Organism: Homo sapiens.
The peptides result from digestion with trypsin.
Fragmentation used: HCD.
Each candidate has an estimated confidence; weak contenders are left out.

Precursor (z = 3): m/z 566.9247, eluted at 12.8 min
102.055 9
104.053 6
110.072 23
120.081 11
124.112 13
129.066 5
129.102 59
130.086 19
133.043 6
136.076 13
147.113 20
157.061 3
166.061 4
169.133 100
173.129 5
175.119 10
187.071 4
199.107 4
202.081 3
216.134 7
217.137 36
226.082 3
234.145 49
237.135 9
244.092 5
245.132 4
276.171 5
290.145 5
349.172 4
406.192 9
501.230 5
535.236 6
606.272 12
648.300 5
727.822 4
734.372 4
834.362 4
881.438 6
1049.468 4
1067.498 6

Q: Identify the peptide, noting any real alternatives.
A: {"LMGSNEGEFKAEGN[Deamidated]SK": "99%"}

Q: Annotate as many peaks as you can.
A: 147.113 y1 | 234.145 y2 | 349.172 y3 | 406.192 y4 | 535.236 y5 | 606.272 y6 | 734.372 y7 | 881.438 y8 | 1067.498 y10 | 727.822 y14 2+ | 245.132 b2 | 129.102 y1-H2O | 130.086 y1-NH3 | 216.134 y2-H2O | 217.137 a2 | 102.055 E immonium | 104.053 M immonium | 120.081 F immonium

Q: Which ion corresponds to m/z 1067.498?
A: Ion: y10. m/z: 1067.498. Corresponds to the last 10 residues (GEFKAEGNSK), charge 1+.

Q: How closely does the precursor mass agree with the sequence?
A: Expected m/z 566.9262; deviation -2.6 ppm.

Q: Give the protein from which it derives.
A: Collagen alpha-1(III) chain (COL3A1, P02461), residues 1392 to 1407.

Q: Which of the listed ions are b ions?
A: b2.